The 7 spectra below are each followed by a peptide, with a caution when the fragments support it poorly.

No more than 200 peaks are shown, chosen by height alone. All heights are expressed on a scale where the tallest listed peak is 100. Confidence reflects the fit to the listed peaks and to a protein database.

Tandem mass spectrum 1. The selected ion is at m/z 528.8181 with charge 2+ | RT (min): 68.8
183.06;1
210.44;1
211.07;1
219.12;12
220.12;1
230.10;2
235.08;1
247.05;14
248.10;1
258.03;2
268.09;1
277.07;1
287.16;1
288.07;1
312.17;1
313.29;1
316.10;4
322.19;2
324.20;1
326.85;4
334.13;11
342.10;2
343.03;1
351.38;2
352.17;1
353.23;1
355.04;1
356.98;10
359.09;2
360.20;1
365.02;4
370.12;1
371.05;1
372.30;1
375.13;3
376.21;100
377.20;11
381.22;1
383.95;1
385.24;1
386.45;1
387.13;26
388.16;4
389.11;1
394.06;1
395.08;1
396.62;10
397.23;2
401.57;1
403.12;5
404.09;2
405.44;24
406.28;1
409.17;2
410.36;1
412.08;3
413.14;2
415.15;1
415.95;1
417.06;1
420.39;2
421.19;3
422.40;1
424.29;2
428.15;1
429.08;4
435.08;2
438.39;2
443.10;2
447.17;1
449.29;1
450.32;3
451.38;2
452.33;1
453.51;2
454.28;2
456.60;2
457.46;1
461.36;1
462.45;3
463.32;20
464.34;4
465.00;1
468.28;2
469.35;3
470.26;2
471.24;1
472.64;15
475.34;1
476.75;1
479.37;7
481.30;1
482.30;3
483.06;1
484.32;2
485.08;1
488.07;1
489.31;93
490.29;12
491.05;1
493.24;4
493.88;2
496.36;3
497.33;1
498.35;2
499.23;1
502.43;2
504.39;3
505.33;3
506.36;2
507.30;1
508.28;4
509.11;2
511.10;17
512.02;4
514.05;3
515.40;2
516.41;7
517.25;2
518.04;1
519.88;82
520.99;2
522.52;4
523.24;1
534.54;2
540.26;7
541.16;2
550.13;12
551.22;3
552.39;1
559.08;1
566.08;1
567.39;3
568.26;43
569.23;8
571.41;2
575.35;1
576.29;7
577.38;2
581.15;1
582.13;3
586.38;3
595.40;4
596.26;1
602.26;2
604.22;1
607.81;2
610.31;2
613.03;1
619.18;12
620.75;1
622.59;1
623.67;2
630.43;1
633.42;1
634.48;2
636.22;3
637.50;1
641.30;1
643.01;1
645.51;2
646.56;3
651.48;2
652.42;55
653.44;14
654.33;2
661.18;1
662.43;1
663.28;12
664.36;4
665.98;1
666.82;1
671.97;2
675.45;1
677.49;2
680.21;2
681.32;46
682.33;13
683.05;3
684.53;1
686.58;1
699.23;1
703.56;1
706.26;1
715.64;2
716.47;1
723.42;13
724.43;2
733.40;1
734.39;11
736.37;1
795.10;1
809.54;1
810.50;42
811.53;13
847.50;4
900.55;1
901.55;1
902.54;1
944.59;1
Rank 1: VFSAYIK[TMT6plex]
Confidence: secure
Precursor mass error: -0.2 ppm
Bonds covered: 5 of 6
Source protein: Actin-related protein 2/3 complex subunit 1A (ARPC1A, Q92747)
Peak annotations: a2 219.12 | b2 247.05 | b3-18 316.10 | b3 334.13 | y1 376.21 | y1 13C 377.20 | b4-18 387.13 | b4-18 13C 388.16 | y2 489.31 | y2 13C 490.29 | p-18^2 519.88 | a5 540.26 | b5 568.26 | b5 13C 569.23 | y3 652.42 | y3 13C 653.44 | b6-18 663.28 | b6-18 13C 664.36 | b6 681.32 | b6 13C 682.33 | y4 723.42 | y4 13C 724.43 | y5 810.50 | y5 13C 811.53

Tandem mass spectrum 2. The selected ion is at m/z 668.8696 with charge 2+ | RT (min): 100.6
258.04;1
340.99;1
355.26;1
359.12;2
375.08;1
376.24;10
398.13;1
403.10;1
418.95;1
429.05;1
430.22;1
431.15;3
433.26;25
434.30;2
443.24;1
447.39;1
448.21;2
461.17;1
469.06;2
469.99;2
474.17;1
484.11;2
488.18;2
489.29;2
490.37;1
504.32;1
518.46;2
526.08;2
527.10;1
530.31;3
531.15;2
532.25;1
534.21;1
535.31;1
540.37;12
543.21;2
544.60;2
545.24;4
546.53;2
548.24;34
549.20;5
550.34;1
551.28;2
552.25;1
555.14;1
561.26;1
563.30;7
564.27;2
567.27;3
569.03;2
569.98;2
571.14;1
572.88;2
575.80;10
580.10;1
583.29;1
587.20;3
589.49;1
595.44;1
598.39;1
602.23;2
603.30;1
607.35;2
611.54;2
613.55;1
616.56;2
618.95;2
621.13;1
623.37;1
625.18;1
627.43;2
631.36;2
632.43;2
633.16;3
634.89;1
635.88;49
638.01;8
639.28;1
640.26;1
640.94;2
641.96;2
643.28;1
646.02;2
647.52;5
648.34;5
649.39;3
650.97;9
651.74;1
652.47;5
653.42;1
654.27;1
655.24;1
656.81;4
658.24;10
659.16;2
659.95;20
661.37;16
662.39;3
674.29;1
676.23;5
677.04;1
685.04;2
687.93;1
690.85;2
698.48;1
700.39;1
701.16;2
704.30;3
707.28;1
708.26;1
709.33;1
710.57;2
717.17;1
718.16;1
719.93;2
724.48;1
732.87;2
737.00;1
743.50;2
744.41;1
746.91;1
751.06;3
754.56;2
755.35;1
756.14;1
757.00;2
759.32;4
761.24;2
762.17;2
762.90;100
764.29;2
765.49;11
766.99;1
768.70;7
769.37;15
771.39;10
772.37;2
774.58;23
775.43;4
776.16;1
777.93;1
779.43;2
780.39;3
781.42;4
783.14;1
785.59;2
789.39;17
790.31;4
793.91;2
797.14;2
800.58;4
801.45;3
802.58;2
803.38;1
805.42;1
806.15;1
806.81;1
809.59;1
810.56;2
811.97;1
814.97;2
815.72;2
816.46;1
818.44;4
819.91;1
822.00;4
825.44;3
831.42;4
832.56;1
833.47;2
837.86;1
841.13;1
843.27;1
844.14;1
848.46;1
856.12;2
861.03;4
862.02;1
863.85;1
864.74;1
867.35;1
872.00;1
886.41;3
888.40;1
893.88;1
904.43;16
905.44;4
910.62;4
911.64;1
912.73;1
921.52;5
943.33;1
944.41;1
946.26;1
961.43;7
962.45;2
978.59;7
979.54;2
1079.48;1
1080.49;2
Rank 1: DAATGFLLDGK[TMT6plex]
Confidence: secure
Precursor mass error: +0.7 ppm
Bonds covered: 9 of 10
Source protein: Serine/threonine-protein kinase 11-interacting protein (STK11IP, Q8N1F8)
Peak annotations: y1 376.24 | y2 433.26 | y2 13C 434.30 | y3-18 530.31 | y8^2 540.37 | b6-18 545.24 | y3 548.24 | y3 13C 549.20 | b6 563.30 | b6 13C 564.27 | y9^2 575.80 | b7-18 658.24 | b7-18 13C 659.16 | p-18^2 659.95 | y4 661.37 | y4 13C 662.39 | b7 676.23 | b7 13C 677.04 | b8-18 771.39 | b8-18 13C 772.37 | y5 774.58 | y5 13C 775.43 | b8 789.39 | b8 13C 790.31 | b9-18 886.41 | b9 904.43 | b9 13C 905.44 | y6 921.52 | b10 961.43 | b10 13C 962.45 | y7 978.59 | y7 13C 979.54

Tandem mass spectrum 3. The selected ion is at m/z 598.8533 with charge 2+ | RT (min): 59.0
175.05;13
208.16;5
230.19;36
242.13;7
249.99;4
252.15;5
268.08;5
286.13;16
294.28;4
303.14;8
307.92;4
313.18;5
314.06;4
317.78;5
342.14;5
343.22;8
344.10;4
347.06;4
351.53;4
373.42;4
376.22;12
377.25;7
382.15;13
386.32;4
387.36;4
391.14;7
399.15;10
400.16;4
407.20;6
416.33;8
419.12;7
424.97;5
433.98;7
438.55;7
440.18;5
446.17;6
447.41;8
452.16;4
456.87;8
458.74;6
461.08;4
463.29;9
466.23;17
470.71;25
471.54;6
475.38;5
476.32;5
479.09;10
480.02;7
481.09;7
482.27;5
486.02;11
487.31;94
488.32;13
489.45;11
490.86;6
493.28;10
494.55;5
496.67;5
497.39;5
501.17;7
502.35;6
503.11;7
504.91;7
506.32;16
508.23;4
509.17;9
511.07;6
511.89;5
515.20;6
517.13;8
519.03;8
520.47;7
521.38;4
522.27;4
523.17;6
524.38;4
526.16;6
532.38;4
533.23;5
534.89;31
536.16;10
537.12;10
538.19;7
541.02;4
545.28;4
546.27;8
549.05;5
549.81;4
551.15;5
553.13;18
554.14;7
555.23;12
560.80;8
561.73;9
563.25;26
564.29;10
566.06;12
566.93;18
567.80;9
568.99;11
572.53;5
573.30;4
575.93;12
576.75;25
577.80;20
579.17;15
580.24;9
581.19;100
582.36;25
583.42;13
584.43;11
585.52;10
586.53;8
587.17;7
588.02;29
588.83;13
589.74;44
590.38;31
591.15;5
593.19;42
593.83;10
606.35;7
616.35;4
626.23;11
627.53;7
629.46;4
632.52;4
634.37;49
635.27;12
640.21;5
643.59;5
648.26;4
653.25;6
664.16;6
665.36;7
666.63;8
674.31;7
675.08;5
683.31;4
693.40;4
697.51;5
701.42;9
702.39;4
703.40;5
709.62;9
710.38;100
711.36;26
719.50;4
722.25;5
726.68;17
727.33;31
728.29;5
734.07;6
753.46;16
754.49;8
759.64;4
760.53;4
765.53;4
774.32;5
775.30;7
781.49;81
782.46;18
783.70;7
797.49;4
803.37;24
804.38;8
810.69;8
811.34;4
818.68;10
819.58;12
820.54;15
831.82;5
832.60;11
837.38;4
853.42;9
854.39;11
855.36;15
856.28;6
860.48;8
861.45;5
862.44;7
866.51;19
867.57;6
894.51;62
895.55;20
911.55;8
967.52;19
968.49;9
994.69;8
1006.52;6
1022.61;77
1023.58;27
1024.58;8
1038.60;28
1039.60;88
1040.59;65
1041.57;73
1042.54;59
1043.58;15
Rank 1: K[TMT6plex]EFFLQR
Confidence: uncertain
Peak annotations: y1 175.05 | y2-17 286.13 | y2 303.14 | y3 416.33 | b2 487.31 | b2 13C 488.32 | y4-17 546.27 | y4 563.25 | y4 13C 564.29 | p-18^2 589.74 | a3 606.35 | b3-18 616.35 | b3 634.37 | b3 13C 635.27 | y5-17 693.40 | y5 710.38 | y5 13C 711.36 | b4 781.49 | b4 13C 782.46 | b5 894.51 | b5 13C 895.55 | b6 1022.61 | b6 13C 1023.58

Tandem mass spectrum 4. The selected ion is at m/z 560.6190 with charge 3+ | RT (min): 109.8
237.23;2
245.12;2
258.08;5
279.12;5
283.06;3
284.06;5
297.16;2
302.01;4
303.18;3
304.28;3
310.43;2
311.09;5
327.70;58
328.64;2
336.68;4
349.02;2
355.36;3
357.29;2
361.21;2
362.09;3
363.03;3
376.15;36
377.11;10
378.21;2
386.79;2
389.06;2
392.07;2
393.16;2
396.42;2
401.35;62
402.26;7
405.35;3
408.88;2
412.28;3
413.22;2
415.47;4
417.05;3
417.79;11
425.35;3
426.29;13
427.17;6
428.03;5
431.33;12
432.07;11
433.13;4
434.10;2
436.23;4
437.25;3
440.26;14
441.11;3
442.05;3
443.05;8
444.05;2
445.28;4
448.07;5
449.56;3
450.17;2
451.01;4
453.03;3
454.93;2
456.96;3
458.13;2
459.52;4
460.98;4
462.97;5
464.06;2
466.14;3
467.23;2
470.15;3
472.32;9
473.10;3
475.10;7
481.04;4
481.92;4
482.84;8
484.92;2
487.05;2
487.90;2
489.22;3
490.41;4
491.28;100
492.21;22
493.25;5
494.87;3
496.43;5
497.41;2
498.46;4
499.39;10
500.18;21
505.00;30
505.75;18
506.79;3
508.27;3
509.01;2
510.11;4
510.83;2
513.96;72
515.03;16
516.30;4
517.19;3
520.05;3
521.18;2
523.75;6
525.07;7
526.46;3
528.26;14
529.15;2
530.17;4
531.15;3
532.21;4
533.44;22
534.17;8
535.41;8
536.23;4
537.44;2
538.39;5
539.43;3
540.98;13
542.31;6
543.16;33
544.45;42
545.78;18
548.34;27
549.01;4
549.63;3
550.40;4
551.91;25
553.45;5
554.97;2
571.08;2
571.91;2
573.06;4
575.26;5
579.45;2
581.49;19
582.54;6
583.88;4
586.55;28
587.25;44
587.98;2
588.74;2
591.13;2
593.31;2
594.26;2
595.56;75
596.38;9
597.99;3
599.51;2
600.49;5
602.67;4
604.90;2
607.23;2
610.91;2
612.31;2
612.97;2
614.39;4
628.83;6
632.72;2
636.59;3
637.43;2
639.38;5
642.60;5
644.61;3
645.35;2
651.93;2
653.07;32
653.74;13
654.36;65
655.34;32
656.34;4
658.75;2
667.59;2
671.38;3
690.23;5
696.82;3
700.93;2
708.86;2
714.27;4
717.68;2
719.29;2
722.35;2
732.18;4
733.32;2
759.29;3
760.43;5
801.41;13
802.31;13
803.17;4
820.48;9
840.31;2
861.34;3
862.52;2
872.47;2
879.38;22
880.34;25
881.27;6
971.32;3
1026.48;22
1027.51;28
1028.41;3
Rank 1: VHFFNSFFYDK[TMT6plex]
Confidence: secure
Precursor mass error: +0.3 ppm
Bonds covered: 4 of 10
Source protein: Sentrin-specific protease 3 (SENP3, Q9H4L4)
Peak annotations: y3^2 327.70 | y1 376.15 | y1 13C 377.11 | y4^2 401.35 | b7-18^2 431.33 | b7^2 440.26 | y2 491.28 | y2 13C 492.21 | b8^2 513.96 | b9^2 595.56 | b10^2 653.07 | y3 654.36 | y3 13C 655.34 | y4 801.41 | b7 879.38 | b8 1026.48

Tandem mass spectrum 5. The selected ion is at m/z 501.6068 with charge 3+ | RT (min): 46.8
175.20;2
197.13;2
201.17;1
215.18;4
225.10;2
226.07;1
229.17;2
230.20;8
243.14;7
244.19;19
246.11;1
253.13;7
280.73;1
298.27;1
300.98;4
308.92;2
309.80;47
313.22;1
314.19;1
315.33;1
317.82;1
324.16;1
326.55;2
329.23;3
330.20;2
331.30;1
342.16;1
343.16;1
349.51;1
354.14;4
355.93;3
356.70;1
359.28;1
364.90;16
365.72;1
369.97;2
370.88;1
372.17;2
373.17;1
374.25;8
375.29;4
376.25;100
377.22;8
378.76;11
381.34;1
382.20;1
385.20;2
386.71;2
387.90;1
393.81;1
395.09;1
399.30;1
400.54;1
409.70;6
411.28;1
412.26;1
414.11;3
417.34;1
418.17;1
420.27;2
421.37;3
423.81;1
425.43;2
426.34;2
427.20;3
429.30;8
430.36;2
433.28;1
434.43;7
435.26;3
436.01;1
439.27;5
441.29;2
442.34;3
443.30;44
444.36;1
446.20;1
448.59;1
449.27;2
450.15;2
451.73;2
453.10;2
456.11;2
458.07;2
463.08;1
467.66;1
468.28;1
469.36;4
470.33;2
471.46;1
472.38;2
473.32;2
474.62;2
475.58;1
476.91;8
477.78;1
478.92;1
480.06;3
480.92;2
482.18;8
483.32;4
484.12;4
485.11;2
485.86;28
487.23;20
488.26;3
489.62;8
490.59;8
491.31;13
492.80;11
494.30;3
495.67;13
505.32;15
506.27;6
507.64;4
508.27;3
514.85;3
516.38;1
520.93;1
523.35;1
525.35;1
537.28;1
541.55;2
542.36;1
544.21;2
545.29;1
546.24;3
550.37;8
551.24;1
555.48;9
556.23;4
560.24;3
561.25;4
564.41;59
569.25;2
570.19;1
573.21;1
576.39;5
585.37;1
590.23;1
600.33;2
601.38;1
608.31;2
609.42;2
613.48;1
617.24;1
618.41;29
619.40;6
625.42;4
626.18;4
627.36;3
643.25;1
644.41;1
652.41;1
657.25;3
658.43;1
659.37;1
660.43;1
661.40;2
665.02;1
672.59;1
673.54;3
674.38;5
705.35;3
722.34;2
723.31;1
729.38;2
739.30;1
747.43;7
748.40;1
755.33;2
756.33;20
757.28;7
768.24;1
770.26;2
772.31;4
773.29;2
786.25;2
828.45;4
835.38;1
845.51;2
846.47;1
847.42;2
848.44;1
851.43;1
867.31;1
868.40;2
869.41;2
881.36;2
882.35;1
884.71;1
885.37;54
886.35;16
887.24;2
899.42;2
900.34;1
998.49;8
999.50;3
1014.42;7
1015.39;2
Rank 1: LYHNEVEIEK[TMT6plex]
Confidence: secure
Precursor mass error: +0.4 ppm
Bonds covered: 6 of 9
Source protein: Structural maintenance of chromosomes protein 1A (SMC1A, Q14683)
Peak annotations: y3^2 309.80 | y4^2 374.25 | y1 376.25 | y1 13C 377.22 | b6^2 378.76 | b3 414.11 | b7^2 443.30 | y2-18 487.23 | p-18^3 495.67 | y2 505.32 | y2 13C 506.27 | b9-18^2 555.48 | b9^2 564.41 | y3-18 600.33 | y3 618.41 | y3 13C 619.40 | b5 657.25 | b5 13C 658.43 | y4-18 729.38 | y4 747.43 | y4 13C 748.40 | b6 756.33 | b6 13C 757.28 | b7 885.37 | b7 13C 886.35 | b8 998.49 | b8 13C 999.50

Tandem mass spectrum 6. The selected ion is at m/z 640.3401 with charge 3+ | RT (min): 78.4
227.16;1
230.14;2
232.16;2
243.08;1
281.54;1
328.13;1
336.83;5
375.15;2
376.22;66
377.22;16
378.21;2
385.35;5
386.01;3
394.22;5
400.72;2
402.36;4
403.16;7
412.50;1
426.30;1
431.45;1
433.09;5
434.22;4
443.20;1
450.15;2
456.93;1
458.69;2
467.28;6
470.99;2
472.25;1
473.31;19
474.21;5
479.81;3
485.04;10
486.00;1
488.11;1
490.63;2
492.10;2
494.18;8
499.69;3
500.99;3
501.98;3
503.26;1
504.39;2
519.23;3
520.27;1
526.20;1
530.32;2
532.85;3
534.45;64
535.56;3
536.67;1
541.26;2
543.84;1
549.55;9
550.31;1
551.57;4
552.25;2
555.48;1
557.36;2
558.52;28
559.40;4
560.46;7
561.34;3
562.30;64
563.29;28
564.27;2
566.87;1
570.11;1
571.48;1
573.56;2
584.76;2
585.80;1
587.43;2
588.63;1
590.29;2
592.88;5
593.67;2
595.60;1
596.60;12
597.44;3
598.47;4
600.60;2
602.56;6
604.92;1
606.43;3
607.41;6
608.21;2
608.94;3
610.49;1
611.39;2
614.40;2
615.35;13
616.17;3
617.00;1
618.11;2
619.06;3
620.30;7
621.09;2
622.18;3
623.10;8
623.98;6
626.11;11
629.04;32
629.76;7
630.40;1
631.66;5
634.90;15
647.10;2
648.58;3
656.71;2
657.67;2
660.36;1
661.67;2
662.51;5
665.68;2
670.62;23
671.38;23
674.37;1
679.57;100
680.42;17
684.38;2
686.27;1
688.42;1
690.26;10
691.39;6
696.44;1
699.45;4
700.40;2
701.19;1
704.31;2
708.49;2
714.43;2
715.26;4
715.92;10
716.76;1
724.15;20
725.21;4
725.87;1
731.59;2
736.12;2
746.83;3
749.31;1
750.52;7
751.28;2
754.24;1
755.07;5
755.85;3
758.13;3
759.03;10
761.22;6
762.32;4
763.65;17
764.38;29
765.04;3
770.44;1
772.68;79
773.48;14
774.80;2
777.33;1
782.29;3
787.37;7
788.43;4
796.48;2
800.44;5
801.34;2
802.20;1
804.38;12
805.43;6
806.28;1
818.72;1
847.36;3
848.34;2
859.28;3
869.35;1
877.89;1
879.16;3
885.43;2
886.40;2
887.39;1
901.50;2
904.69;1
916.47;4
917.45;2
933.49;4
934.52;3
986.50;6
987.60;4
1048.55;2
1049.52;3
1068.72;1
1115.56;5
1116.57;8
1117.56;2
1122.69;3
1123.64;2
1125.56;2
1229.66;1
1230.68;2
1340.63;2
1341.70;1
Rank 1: DK[TMT6plex]PETWENQWK[TMT6plex]
Confidence: secure
Precursor mass error: -0.3 ppm
Bonds covered: 7 of 10
Source protein: Methylsterol monooxygenase 1 (MSMO1, Q15800)
Peak annotations: y1 376.22 | y1 13C 377.22 | b5^2 400.72 | b2 473.31 | b2 13C 474.21 | b6-18^2 or b6-17^2 485.04 | b6^2 494.18 | b7-18^2 or b7-17^2 549.55 | b7^2 558.52 | y2 562.30 | y2 13C 563.29 | b8^2 615.35 | b9-18^2 or b9-17^2 670.62 | b9^2 679.57 | y3 690.26 | y9^2 724.15 | b10-18^2 or b10-17^2 763.65 | b10^2 772.68 | b5 800.44 | b5 13C 801.34 | y4 804.38 | y4 13C 805.43 | y5 933.49 | y5 13C 934.52 | b6 986.50 | b6 13C 987.60 | b7 1115.56

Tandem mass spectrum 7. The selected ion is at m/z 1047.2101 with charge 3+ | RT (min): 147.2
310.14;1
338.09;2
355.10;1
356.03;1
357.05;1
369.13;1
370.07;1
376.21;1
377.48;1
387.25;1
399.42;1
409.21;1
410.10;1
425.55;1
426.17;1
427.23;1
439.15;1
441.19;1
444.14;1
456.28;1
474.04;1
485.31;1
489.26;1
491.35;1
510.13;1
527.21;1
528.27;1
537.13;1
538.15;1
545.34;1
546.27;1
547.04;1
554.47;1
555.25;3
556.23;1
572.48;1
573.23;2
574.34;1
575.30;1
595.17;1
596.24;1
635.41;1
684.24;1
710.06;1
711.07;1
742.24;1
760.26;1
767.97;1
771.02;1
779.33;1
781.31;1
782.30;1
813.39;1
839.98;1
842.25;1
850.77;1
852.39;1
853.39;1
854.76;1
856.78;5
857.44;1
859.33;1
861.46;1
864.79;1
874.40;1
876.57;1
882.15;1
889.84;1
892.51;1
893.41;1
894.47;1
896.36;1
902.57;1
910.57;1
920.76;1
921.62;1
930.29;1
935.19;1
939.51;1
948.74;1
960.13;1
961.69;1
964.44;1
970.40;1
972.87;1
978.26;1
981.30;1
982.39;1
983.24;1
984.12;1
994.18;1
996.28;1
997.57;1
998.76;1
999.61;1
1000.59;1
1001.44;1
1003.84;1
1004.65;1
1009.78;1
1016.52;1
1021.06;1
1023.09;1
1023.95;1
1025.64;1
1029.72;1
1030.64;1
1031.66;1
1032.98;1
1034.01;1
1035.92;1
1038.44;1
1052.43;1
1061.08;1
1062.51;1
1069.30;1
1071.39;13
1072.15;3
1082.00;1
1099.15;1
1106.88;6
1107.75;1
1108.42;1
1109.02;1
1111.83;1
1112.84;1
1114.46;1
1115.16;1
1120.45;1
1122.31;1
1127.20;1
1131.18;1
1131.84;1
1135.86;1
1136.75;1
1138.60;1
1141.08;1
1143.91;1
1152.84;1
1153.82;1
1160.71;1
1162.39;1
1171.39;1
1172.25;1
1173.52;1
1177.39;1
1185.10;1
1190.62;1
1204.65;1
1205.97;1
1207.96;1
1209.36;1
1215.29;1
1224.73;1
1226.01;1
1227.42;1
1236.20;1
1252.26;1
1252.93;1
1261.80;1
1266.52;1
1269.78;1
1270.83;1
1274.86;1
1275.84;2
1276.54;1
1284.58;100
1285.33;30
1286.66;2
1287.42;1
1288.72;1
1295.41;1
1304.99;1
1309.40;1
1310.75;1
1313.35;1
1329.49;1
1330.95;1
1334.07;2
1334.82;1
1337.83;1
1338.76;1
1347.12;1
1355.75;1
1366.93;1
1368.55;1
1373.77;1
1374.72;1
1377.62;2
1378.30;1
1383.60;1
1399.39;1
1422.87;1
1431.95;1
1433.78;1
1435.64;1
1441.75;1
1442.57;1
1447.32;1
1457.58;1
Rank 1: WAESVPEEAPGFSNTSLIILHQLEDK[TMT6plex]
Confidence: probable
Precursor mass error: +0.3 ppm
Bonds covered: 4 of 25
Source protein: Nuclear pore complex protein Nup133 (NUP133, Q8WUM0)
Peak annotations: b5-18 555.25 | b5-18 13C 556.23 | b5 573.23 | b5 13C 574.34 | y21^3 856.78 | y17^2 1071.39 | y18^2 1106.88 | y21^2 1284.58 | y23^2 1377.62

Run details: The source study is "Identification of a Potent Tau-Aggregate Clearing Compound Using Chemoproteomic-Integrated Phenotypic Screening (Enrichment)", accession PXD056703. Sample species: Homo sapiens. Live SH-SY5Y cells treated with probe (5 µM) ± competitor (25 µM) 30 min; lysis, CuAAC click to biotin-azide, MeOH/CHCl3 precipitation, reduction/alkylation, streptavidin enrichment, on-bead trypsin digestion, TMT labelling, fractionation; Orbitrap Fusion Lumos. Experimental condition: strain: SH-SY5Y; material: cell lysate; extract: streptavidin enrichment of probe-labelled proteins. The digesting enzyme was trypsin. MS instrument: Orbitrap Fusion Lumos | fragmentation: CID. Expect fragment mass errors of up to 0.5 m/z.